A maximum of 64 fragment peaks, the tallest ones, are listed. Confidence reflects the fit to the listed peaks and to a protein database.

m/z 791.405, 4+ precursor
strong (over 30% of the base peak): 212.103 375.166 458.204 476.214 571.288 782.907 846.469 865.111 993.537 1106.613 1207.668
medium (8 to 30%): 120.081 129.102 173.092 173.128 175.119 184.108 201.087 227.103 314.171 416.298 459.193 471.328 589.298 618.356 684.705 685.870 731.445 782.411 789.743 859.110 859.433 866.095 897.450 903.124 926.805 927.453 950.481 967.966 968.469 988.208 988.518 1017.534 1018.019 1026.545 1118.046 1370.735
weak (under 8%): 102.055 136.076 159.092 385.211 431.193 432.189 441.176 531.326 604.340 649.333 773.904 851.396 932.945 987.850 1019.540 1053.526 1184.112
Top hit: AELAANPEWEPFVQMQRQHLLDLRDR
Reliability: 0.90
Modified residues: none; Chemical formula: C139H216N42O41S; Monoisotopic mass: 3161.5829 Da; Share of listed intensity explained: 26%; Bond coverage: 8 of 25
Fragment annotation: 175.119 (y1), 1026.545 (y16 2+), 684.705 (y16 3+), 1184.112 (y18 2+), 789.743 (y18 3+), 865.111 (y20 3+), 903.124 (y21 3+), 926.805 (y22 3+), 950.481 (y23 3+), 201.087 (b2), 314.171 (b3), 385.211 (b4), 782.411 (y12-NH3 2+), 649.333 (b7-H2O), 173.092 (a2), 102.055 (immonium E), 120.081 (immonium F), 159.092 (immonium W), 782.907 (y12-NH3 2+ 13C)

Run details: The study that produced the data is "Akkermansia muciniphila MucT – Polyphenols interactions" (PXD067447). This sample is of Akkermansia muciniphila ATCC BAA-835 origin. The sample: strain: MucT (ATCC BAA-835); material: cells; medium: basal medium; treatment: vehicle control; time: 21 h. Enzyme: trypsin. Instrument: Orbitrap Exploris 480 (fragmentation by HCD).